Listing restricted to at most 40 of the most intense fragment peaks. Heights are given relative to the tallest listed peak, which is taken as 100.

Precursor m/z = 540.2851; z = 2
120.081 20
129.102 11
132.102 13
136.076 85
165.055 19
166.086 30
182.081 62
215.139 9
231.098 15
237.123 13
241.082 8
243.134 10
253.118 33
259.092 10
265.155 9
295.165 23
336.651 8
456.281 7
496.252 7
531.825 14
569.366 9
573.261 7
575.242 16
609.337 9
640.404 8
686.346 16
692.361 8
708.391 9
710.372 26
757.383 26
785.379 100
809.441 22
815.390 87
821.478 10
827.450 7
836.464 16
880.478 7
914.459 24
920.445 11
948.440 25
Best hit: EELDKIVAY
Est. probability: 99%
Alternative assignments: nothing close
Monoisotopic mass: 1078.5546 Da | Explained intensity: 35% | Cleavages seen: 4 of 8 | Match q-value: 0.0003 | Observed mass: 1078.556 Da
Peak identities: imm Y = 136.076; y(1) = 182.081; a(2) = 231.098; b(2)-H2O = 241.082; y(2) = 253.118; b(2) = 259.092; internal-DKIV = 456.281; y(6) = 708.391; b(6)-H2O = 710.372; b(7)-H2O = 809.441; y(7) = 821.478; b(7) = 827.450; b(8)-H2O = 880.478

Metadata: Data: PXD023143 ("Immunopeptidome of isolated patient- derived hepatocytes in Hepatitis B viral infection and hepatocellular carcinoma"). The sample was taken from Homo sapiens. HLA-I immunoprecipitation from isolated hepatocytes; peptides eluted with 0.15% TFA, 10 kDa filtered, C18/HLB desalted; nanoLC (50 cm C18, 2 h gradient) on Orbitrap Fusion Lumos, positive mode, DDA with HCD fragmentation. Sample conditions: extract: HLA-I bound peptides (immunoprecipitation). The peptides were measured without protease digestion. These are HCD spectra acquired on Orbitrap Fusion Lumos.